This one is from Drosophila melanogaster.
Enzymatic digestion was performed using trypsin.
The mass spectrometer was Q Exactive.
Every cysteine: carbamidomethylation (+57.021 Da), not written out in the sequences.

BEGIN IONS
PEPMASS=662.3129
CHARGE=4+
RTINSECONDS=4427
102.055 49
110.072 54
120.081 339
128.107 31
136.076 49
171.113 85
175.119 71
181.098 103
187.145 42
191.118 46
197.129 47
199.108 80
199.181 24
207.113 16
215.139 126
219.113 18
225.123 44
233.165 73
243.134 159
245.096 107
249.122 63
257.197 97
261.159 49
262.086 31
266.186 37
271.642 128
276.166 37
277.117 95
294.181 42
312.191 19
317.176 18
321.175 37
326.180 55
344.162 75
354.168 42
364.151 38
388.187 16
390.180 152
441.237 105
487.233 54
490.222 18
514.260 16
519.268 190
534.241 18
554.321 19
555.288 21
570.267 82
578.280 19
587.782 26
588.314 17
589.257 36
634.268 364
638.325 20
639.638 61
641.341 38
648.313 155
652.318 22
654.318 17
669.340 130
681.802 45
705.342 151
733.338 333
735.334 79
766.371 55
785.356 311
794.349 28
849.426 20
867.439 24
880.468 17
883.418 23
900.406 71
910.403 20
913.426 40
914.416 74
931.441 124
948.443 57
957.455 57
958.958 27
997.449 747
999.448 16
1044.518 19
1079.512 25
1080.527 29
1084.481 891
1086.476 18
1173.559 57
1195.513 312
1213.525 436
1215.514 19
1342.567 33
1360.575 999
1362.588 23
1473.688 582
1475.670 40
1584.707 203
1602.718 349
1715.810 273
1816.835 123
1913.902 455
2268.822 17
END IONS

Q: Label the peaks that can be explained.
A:
  175.119 y1 +R
  276.166 y2 +T
  519.268 y4 +GW
  648.313 y5 +E
  900.406 y7 +DH
  997.449 y8 +P
  1084.481 y9 +S
  1213.525 y10 +E
  1360.575 y11 +F
  1473.688 y12 +L
  1602.718 y13 +E
  1715.810 y14 +L
  1816.835 y15 +T
  1913.902 y16 +P
  957.455 y16++
  390.180 b3 +KNM[Oxidation]
  487.233 b4 +P
  634.268 b5 +M[Oxidation]
  733.338 b6 +V
  931.441 b8 +PT
  1044.518 b9 +L
  1173.559 b10 +E
  490.222 y8-H2O++
  1195.513 y10-H2O
  1342.567 y11-H2O
  1584.707 y13-H2O
  948.443 y16-H2O++
  326.180 b3-CH4SO
  570.267 b5-CH4SO
  669.340 b6-CH4SO
  867.439 b8-CH4SO
  913.426 b8-H2O
  914.416 b8-NH3
  578.280 b10-H2O++
  705.342 a6
  171.113 int PT-CO
  181.098 int PT-H2O
  187.145 int TL-CO
  197.129 int VP
  199.108 int PT
  215.139 int TL
  225.123 int LE-H2O
  233.165 int LF-CO
  243.134 int LE
  245.096 int M[Oxidation]P
  249.122 int FE-CO
  261.159 int LF
  262.086 int NM[Oxidation]
  277.117 int FE
  294.181 int PTL-H2O
  312.191 int PTL
  344.162 int PM[Oxidation]V
  364.151 int FES
  441.237 int PTLE
  554.321 int PTLEL
  102.055 immonium E
  110.072 immonium H
  120.081 immonium F

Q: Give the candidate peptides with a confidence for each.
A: KNM[Oxidation]PM[Oxidation]VPTLELFESPDHEGWTR [99%]